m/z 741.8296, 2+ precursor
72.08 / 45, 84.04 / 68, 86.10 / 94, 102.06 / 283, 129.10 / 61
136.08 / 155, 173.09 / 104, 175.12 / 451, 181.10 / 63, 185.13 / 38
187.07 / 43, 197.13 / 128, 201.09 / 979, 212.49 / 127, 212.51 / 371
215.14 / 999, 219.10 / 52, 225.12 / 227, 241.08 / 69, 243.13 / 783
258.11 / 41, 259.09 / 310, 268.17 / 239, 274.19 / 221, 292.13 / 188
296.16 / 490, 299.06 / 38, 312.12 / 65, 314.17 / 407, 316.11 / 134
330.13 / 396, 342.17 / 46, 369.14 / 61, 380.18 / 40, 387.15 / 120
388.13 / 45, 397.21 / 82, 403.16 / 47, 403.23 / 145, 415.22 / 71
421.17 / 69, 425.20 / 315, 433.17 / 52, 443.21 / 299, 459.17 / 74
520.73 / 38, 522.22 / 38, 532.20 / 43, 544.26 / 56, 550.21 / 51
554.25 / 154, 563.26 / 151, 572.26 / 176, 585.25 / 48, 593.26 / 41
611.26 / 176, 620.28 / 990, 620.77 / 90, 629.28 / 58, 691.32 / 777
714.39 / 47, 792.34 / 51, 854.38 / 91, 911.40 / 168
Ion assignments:
175.12 y1+
274.19 y2+
403.23 y3+
563.26 y4+
620.28 y5+
691.32 y6+
854.38 y7+
911.40 y8+
520.73 y9++
585.25 y10++
620.77 y11++
243.13 b2+
314.17 b3+
443.21 b4+
572.26 b5+
629.28 b6+
792.34 b7+
225.12 b2-H2O+
296.16 b3-H2O+
425.20 b4-H2O+
554.25 b5-H2O+
611.26 b6-H2O+
102.06 a1+
215.14 a2+
415.22 a4+
544.26 a5+
173.09 internal AE-CO
185.13 internal LA
187.07 internal EG
201.09 internal AE
241.08 internal EE-H2O
259.09 internal EE
292.13 internal GYA
312.12 internal AEE-H2O
316.11 internal EEG
330.13 internal AEE
387.15 internal AEEG
421.17 internal EGYA
72.08 imm V
84.04 imm E-H2O
86.10 imm L/I
136.08 imm Y
ID: ELAEEGYAGC(cam)EVR
Estimated confidence: 99%
PTMs: carbamidomethylation on C10
Error: -0.7 ppm
Intensity explained: 86%
Cleavages seen: 11 of 12
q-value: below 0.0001
Protein match: 40S ribosomal protein S3 (CNAG_00116, J9VD88)
Position in protein: 30-42
Taxon: Cryptococcus neoformans
Order not fixed by the main ion series: E1-L2

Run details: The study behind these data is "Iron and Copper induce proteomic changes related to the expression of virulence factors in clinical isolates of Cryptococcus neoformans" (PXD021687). The sample material stems from Cryptococcus neoformans VNI. The sample: strain: clinical isolate 2807 (VNI); material: cytoplasmic protein extract of yeast cells; medium: minimal medium. Digestion of the proteins employed trypsin. The measurements were made on Q Exactive HF.